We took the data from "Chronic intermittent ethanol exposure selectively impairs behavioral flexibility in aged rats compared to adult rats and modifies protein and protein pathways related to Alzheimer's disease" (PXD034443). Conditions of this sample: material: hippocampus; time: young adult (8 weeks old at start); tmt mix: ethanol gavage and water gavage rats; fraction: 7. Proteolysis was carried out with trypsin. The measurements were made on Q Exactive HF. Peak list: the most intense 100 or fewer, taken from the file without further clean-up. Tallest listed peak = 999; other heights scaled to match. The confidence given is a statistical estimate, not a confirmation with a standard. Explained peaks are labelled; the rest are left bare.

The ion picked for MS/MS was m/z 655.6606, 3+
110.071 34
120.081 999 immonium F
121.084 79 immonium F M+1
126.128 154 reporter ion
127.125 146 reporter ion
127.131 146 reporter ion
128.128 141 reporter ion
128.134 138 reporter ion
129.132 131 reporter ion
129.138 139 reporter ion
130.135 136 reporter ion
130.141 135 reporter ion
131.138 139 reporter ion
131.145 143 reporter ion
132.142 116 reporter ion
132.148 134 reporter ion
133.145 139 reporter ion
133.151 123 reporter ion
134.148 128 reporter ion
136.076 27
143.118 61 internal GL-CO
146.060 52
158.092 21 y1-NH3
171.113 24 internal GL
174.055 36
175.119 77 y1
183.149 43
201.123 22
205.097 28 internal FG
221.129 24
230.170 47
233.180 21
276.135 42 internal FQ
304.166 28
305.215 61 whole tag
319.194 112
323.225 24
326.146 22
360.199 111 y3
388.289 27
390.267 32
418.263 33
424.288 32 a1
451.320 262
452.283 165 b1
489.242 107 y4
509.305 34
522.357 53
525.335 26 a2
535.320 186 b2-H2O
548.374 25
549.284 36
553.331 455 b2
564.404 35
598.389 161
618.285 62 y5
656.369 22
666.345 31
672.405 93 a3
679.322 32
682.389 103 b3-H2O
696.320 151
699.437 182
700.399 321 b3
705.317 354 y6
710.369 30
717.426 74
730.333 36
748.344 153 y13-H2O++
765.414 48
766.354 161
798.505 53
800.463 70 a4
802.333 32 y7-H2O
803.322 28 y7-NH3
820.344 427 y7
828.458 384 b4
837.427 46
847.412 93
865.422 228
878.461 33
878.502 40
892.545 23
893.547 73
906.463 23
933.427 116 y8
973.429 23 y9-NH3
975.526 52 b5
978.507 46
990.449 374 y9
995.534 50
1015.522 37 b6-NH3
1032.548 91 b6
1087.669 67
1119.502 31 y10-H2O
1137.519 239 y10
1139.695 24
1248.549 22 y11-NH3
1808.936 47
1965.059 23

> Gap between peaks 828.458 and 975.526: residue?
They sit 147.068 apart, and that matches phenylalanine (F) (residue mass 147.068).

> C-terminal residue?
Arginine, R.

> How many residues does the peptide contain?
The peptide is 14 residues long.

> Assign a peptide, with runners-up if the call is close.
[+304.2071]-FTFQFGLDSEEGQR (confidence 99%)

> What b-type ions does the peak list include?
b1, b2, b3, b4, b5 and b6.

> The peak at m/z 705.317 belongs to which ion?
The annotation at m/z 705.317 is y6, which stands for the last 6 residues (SEEGQR), charge 1+.

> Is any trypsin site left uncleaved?
None present.

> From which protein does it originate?
DCN1-like protein 3 (Dcun1d3, Q4V8B2), residues 185 to 198.